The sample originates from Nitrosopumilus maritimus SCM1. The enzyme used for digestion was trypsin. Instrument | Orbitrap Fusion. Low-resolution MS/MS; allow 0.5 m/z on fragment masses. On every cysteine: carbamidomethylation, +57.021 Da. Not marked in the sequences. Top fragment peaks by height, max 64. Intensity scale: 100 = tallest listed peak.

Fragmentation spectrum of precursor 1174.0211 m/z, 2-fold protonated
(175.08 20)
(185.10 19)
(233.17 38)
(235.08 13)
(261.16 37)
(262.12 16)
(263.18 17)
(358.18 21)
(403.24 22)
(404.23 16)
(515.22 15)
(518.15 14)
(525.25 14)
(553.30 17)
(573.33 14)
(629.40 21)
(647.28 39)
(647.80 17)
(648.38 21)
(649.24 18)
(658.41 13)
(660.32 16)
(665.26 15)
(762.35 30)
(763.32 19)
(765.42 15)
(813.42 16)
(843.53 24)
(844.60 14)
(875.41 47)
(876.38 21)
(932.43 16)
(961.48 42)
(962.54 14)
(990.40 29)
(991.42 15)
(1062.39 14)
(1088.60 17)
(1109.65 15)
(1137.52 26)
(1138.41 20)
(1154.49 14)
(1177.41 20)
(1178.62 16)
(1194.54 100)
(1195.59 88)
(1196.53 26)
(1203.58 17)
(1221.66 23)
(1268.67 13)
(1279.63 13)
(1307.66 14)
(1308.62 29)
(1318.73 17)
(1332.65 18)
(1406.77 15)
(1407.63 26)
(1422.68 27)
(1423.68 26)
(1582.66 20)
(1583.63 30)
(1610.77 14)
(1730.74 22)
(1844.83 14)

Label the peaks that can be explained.
1194.54 y(10) | 1195.59 y(10) isotope | 875.41 y(7) | 647.28 y(5) | 233.17 a(2) | 261.16 b(2) | 762.35 y(6) | 990.40 y(8) | 1422.68 y(12) | 1137.52 y(9) | 1423.68 y(12) isotope | 403.24 y(3) | 876.38 y(7) isotope | 1582.66 y(13) | 1138.41 y(9) isotope | 175.08 y(1) | 763.32 y(6) isotope | 765.42 b(7) | 991.42 y(8) isotope | 1307.66 y(11) | 518.15 y(4)

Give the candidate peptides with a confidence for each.
1. FLVGSNFCDIGFDLDEDNNR, high, 99%